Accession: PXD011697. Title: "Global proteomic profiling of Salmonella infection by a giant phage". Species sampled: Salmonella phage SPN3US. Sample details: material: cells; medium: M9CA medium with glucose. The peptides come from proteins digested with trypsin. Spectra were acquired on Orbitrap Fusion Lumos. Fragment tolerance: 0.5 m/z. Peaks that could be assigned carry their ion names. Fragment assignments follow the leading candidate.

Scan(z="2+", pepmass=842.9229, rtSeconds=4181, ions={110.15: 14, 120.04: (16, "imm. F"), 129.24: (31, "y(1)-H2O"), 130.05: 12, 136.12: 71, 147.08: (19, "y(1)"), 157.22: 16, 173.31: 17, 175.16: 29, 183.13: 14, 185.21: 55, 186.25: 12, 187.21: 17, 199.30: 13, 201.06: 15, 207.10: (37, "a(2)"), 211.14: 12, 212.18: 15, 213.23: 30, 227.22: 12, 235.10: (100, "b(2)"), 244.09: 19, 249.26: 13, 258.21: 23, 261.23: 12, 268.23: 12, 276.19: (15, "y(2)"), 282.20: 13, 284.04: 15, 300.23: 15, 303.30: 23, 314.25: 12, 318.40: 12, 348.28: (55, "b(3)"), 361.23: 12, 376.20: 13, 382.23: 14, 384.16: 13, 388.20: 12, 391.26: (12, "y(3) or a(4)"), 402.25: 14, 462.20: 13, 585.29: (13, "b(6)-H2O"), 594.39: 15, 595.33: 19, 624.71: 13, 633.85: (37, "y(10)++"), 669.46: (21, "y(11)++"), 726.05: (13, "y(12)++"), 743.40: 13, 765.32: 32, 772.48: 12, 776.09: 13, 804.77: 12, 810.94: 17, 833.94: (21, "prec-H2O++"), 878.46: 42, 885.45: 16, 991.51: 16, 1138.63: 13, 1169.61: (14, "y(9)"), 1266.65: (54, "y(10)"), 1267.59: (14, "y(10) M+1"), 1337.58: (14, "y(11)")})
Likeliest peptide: YAIAPSFTW(kyn)RPDEK, probability 0.80